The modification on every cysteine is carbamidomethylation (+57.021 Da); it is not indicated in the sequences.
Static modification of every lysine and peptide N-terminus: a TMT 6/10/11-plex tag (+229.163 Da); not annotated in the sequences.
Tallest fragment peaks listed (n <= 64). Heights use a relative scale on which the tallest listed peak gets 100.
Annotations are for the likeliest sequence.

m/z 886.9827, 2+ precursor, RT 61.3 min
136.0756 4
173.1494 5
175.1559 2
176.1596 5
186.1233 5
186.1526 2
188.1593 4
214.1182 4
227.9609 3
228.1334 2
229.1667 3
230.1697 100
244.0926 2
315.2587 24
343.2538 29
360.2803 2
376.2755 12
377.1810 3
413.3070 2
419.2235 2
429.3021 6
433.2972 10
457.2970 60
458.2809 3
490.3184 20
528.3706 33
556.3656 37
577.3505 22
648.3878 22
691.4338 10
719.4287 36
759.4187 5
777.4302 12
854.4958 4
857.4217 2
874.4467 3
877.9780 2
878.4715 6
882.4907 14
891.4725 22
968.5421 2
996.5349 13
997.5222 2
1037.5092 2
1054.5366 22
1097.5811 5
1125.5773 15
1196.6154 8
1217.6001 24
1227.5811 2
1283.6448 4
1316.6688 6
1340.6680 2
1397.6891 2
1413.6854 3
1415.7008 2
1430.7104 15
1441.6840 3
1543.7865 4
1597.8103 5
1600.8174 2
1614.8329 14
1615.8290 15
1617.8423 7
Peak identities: 376.2755 y1; 433.2972 y2; 490.3184 y3; 577.3505 y4; 648.3878 y5; 777.4302 y6; 891.4725 y7; 1054.5366 y8; 1217.6001 y9; 1316.6688 y10; 1430.7104 y11; 343.2538 b1; 457.2970 b2; 556.3656 b3; 719.4287 b4; 882.4907 b5; 996.5349 b6; 1125.5773 b7; 1196.6154 b8; 1283.6448 b9; 1340.6680 b10; 1397.6891 b11; 759.4187 y6-H2O; 874.4467 y7-NH3; 1037.5092 y8-NH3; 1413.6854 y11-NH3; 315.2587 a1; 429.3021 a2; 528.3706 a3; 691.4338 a4; 854.4958 a5; 968.5421 a6; 1097.5811 a7; 877.9780 prec-H2O++; 878.4715 prec-NH3++; 186.1233 int NV-CO; 214.1182 int NV; 244.0926 int NE; 377.1810 int NVY; 136.0756 imm. Y; 230.1697 tag ion
Hits:
#1 INVYYNEASGGK | 99%
Modified residues: only the fixed ones; Molecular formula: C74[13C]8H127N17[15N]2O24; Monoisotopic mass: 1771.9510 Da; Precursor mass error: -0.1 ppm; Matched intensity: 87%; Bonds covered: 11 of 11; Neutral mass: 1771.951 Da; Order not fixed by the main ion series: none

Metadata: The biological source of the sample is Drosophila melanogaster. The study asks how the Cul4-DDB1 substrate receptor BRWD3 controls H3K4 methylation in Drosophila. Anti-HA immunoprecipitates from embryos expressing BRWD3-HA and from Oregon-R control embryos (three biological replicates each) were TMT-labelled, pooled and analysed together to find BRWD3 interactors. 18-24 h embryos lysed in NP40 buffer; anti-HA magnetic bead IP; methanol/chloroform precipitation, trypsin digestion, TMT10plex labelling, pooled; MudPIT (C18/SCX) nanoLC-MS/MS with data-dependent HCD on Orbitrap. Experimental condition: material: embryos; time: 18-24 h after egg laying; extract: anti-HA immunoprecipitation; mixed conditions: BRWD3-HA IP and Oregon-R control IP, 3 replicates each. Proteins were digested with trypsin. The spectra come from Orbitrap Fusion, and fragmentation was by HCD.